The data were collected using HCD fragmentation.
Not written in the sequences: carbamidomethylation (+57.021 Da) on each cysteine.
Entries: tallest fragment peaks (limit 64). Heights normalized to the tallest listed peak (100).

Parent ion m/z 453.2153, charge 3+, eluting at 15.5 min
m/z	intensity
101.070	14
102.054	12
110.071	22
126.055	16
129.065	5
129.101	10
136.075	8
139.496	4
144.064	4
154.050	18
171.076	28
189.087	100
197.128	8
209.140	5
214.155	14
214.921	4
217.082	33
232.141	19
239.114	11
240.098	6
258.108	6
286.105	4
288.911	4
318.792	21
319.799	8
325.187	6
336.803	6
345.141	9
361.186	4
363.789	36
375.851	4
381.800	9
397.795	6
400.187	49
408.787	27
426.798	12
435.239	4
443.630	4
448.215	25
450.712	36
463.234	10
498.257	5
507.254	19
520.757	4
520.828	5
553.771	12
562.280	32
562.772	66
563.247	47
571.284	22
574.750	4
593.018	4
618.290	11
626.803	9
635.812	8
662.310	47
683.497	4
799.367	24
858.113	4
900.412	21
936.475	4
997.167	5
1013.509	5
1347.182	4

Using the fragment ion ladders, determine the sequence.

From precursor m/z 453.2153 and charge 3+, the neutral mass comes to 1356.624 Da.

y series, read from the C-terminus, beginning at water plus a proton (19.018):
y2 232.141: +213.123 = a gap that fits G + R, or N + V (order open)
y3 361.186: +129.045 = E
y4 448.215: +87.029 = S
y5 563.247: +115.032 = D
y6 662.310: +99.063 = V
y7 799.367: +137.057 = H
y8 900.412: +101.045 = T
y9 1013.509: +113.097 = L/I
Delta (MH+ - last y): 344.12 = a gap (residues unknown)

With a proton (1.007) as the starting point, the b ladder from the N-terminus reads:
b2 217.082: +216.075 = a gap that fits D + T, or E + S (order open)
b3 345.141: +128.059 = Q

Result: {216.075}QLTHVDSE{213.123}, incomplete where a mass is shown. I and L are not distinguished.

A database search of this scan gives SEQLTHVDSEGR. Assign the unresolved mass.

SE weighs 216.075, for the gap of 216.075.
GR weighs 213.123, for the gap of 213.123.
Its calculated mass is 1356.627 Da, and the precursor gives 1356.624.

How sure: high, 99%
Fragment matches:
101.070 → immonium Q
102.054 → immonium E
110.071 → immonium H
189.087 → a2
217.082 → b2
232.141 → y2
239.114 → int TH
240.098 → int EQ-H2O
258.108 → int EQ
345.141 → b3
361.186 → y3
400.187 → y7²⁺
448.215 → y4
450.712 → y8²⁺
507.254 → y9²⁺
562.280 → y10-H2O²⁺
562.772 → y10-NH3²⁺
563.247 → y5
571.284 → y10²⁺
626.803 → y11-H2O²⁺
635.812 → y11²⁺
662.310 → y6
799.367 → y7
900.412 → y8
1013.509 → y9